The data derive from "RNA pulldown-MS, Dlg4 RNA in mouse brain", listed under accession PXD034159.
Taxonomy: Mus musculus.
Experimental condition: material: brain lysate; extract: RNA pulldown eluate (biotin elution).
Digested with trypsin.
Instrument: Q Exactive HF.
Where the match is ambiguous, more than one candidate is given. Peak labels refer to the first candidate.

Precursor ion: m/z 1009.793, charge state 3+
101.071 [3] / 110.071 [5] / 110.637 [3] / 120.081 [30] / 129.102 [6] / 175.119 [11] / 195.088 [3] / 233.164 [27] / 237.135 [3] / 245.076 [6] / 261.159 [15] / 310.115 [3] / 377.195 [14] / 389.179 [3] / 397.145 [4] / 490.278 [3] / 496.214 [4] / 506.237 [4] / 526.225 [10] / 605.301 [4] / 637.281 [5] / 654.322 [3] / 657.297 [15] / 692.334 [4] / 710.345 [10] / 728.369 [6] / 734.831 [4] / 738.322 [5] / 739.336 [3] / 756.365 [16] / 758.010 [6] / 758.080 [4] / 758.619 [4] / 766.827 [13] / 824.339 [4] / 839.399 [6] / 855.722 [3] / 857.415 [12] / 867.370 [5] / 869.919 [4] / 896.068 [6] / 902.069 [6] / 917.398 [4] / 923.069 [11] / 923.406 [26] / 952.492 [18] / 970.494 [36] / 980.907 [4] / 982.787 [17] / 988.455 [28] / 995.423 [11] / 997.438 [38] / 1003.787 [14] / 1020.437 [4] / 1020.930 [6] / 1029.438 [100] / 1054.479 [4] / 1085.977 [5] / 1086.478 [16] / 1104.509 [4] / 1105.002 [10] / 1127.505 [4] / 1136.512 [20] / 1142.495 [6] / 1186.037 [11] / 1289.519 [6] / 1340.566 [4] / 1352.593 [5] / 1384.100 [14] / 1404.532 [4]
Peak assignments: 101.071 -> Imm-Q, 110.071 -> Imm-H, 120.081 -> Imm-F, 175.119 -> y1+, 195.088 -> internal GH, 233.164 -> a2+, 237.135 -> internal HV, 261.159 -> b2+, 310.115 -> internal N(deam)GH, 377.195 -> y3+, 397.145 -> internal SN(deam)GH, 506.237 -> y4+, 526.225 -> internal PGQQD, 637.281 -> y5+, 654.322 -> internal PGQQDK, 657.297 -> b6+, 728.369 -> a7+, 734.831 -> y12-CH4SO++, 738.322 -> y6+, 739.336 -> b7-NH3+, 756.365 -> b7+, 766.827 -> y12++, 824.339 -> y13++, 839.399 -> b8-H2O+, 857.415 -> b8+, 867.370 -> y7+, 869.919 -> b16++, 923.069 -> y24+++, 923.406 -> y24+++ 13C, 952.492 -> b9-H2O+, 970.494 -> b9+, 980.907 -> y16++, 988.455 -> precursor-CH4SO+++, 995.423 -> y8+, 997.438 -> y17-CH4SO++, 1003.787 -> precursor-H2O+++, 1020.437 -> y17-H2O++, 1020.930 -> y17-NH3++, 1029.438 -> y17++, 1085.977 -> y18++, 1104.509 -> y19-CH4SO++, 1127.505 -> y19-H2O++, 1136.512 -> y19++, 1142.495 -> y9+, 1186.037 -> y20++, 1289.519 -> y10+, 1352.593 -> b24-H2O++, 1384.100 -> y24++
Proposed peptide: FLSN(deam)GHVTIPGQQDKDM(ox)FQETMEAMR, 95%
Modified residues: deamidation on N4 and oxidation on M17; Elemental formula: C128H199N35O44S3; Intensity explained: 82%; Cleavages seen: 17 of 25; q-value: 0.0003; Source protein: Myosin-9 (Myh9, Q8VDD5); Residues: 302-327